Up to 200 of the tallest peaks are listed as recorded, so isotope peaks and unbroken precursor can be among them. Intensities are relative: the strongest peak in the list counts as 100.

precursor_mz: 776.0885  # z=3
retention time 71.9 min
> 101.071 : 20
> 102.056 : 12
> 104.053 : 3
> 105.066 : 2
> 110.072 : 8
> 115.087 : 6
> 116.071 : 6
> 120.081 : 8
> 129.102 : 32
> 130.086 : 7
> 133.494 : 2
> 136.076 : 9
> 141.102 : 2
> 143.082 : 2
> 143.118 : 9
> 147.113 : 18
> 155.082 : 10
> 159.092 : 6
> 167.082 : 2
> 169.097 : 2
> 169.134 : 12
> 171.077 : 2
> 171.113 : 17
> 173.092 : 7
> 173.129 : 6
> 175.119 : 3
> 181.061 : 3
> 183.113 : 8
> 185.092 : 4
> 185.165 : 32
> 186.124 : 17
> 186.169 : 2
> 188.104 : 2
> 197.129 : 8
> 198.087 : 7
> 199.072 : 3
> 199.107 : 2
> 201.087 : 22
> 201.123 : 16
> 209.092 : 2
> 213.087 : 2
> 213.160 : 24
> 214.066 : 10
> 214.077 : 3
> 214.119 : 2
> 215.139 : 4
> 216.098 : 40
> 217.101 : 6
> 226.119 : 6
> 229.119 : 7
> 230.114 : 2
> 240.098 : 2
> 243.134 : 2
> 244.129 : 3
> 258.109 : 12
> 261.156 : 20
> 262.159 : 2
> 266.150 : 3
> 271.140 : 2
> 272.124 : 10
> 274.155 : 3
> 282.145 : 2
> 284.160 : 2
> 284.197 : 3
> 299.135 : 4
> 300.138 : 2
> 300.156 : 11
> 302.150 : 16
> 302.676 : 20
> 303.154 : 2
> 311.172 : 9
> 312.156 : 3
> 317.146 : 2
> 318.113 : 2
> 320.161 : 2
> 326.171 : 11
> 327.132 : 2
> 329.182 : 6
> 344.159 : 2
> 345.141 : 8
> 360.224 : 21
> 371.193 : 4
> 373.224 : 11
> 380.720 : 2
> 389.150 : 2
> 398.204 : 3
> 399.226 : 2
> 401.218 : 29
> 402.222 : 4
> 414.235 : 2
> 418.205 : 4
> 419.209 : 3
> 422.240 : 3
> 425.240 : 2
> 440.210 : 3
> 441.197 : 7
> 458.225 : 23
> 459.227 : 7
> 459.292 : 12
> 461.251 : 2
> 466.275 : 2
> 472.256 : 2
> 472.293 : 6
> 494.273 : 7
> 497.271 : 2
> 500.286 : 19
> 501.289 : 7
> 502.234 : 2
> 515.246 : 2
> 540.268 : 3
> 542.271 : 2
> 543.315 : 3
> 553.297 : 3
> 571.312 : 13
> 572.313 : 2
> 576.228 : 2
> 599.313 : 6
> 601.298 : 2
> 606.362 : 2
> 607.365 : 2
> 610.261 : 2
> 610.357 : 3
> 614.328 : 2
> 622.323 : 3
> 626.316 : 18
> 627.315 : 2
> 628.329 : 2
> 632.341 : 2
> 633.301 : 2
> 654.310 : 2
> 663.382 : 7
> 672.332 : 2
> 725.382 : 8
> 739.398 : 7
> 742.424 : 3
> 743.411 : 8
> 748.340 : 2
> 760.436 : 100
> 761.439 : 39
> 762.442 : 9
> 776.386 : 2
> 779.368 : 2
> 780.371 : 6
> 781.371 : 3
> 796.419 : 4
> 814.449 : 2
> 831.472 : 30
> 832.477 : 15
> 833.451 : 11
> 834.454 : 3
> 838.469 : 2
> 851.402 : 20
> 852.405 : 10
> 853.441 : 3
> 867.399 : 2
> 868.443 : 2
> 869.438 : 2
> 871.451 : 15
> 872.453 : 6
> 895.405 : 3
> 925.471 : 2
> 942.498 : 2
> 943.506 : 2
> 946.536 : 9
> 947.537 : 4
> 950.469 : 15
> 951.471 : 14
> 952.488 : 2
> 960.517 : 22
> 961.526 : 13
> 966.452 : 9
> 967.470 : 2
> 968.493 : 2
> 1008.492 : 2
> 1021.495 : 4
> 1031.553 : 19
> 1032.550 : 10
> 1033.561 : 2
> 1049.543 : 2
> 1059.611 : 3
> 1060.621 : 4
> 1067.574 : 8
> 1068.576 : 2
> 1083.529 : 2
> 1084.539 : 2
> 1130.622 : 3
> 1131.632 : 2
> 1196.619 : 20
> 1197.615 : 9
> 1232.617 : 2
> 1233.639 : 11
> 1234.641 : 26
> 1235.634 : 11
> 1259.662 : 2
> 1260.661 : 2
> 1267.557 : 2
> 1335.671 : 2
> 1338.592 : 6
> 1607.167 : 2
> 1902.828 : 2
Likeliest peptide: no reliable match
Observed mass: 2325.244 Da

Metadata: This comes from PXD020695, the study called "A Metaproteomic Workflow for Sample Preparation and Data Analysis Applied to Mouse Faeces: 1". The sample: organism: mouse gut metagenome; material: faeces. Cleaved with trypsin. Setup: Q Exactive HF, HCD.